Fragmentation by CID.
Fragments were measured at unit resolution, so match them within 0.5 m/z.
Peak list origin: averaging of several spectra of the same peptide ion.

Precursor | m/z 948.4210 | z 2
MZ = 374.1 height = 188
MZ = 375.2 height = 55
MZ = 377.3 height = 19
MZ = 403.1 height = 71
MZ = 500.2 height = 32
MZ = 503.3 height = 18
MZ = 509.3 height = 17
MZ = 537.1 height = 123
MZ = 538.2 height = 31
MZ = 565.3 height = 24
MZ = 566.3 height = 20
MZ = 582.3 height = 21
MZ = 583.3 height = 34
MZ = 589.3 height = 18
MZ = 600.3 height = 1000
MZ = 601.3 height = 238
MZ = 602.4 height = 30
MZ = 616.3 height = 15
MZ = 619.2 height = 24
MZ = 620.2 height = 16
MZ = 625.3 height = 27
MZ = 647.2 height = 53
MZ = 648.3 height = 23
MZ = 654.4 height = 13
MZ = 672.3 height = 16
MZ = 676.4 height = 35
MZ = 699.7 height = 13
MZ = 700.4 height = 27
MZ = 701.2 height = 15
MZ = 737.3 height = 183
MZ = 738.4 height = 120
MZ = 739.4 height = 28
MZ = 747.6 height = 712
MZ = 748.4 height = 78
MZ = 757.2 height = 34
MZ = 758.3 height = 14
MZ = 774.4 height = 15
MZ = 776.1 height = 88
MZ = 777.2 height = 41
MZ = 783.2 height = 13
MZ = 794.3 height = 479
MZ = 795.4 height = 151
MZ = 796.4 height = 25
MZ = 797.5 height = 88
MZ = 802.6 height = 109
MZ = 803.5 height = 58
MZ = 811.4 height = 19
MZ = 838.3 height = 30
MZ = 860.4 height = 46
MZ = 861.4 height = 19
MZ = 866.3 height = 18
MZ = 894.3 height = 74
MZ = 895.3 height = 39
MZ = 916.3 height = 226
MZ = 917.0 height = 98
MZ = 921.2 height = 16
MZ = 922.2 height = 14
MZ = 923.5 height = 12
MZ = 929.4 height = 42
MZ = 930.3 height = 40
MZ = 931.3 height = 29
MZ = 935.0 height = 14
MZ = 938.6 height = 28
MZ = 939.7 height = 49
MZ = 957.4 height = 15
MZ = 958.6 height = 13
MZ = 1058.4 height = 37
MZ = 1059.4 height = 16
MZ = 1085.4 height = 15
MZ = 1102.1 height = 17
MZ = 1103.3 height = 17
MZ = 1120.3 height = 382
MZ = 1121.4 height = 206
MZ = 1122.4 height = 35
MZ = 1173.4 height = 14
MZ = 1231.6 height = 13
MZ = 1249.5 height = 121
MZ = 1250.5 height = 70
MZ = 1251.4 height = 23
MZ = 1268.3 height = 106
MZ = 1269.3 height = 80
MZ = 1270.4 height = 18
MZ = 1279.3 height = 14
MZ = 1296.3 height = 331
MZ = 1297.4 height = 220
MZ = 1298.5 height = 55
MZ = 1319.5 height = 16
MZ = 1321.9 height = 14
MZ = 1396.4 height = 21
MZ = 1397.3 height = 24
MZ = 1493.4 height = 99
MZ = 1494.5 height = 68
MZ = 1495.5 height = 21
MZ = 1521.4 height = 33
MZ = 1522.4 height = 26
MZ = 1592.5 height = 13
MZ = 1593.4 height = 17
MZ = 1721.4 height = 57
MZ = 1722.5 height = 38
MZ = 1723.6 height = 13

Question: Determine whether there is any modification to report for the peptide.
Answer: Yes. Mods: cyclisation to pyroglutamate on Q1.

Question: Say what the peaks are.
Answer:
- 600.3: y5
- 737.3: y6
- 794.3: y7
- 1120.3: y9
- 1249.5: y10
- 625.3: y10 2+
- 1396.4: y11
- 1493.4: y12
- 747.6: y12 2+
- 403.1: b3
- 500.2: b4
- 647.2: b5
- 776.1: b6
- 1296.3: b10
- 1521.4: b12
- 582.3: y5-H2O
- 583.3: y5-NH3
- 802.6: y13-H2O 2+
- 619.2: a5
- 601.3: y5 isotope
- 648.3: b5 isotope
- 795.4: y7 isotope
- 1121.4: y9 isotope
- 1250.5: y10 isotope
- 1297.4: b10 isotope
- 1494.5: y12 isotope
- 1522.4: b12 isotope

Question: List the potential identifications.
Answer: Q(pyro)YQPFEYYGHPQAER
P(correct): 0.99

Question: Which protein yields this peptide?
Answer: Probable pyruvate-flavodoxin oxidoreductase (ydbK, P52647), residues 253 to 267.